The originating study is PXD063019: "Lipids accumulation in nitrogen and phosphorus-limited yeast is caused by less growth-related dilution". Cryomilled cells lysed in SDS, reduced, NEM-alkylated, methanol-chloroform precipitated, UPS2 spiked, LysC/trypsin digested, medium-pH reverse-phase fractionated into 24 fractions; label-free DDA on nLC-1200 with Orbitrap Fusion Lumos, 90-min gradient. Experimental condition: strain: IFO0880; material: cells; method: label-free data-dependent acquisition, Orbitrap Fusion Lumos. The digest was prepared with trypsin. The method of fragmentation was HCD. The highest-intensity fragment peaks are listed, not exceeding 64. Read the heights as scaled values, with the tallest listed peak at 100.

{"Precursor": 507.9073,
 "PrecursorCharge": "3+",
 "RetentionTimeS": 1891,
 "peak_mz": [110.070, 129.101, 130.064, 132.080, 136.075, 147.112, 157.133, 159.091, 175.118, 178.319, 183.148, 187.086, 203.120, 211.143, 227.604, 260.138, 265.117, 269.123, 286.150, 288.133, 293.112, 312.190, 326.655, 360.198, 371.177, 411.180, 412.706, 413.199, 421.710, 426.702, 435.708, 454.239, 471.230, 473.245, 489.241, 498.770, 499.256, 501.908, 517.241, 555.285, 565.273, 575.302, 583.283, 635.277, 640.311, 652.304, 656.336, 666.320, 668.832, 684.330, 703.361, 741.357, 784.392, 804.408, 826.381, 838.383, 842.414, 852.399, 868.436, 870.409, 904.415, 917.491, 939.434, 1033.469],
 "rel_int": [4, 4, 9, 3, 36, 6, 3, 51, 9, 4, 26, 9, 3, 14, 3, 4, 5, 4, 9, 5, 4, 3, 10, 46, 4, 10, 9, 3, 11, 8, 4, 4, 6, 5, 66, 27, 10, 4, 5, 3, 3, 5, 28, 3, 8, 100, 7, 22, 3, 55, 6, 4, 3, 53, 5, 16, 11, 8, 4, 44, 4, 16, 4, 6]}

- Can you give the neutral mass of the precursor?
  It is 1520.700 Da, since (m/z − 1.00728) × 3 gives that value.

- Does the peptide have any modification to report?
  None.

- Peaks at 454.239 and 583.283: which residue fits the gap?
  Here the gap is 129.044, a match for glutamate (E) with its residue mass of 129.043.

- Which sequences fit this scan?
  ERPAETWYEGQR (very strong, 99%)

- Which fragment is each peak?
  175.118: y1, 360.198: y3, 489.241: y4, 652.304: y5, 326.655: y5^2, 838.383: y6, 939.434: y7, 286.150: b2, 454.239: b4, 583.283: b5, 684.330: b6, 870.409: b7, 435.708: b7^2, 1033.469: b8, 517.241: b8^2, 471.230: y4-H2O, 635.277: y5-NH3, 411.180: y6-NH3^2, 269.123: b2-NH3, 565.273: b5-H2O, 666.320: b6-H2O, 852.399: b7-H2O, 426.702: b7-H2O^2, 555.285: a5, 656.336: a6, 842.414: a7, 501.908: prec-H2O^3, 260.138: int(TW-CO), 265.117: int(YE-CO), 288.133: int(TW), 293.112: int(YE), 136.075: Y immonium, 159.091: W immonium

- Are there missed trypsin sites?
  No, none.

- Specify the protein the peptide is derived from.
  Alpha-1,2-mannosyltransferase, glycosyltransferase family 15 protein (Rt10032_c16g5761, A0A511KQF1, Rhodotorula toruloides), residues 49 to 60; it is shared, with other genes numbering 1.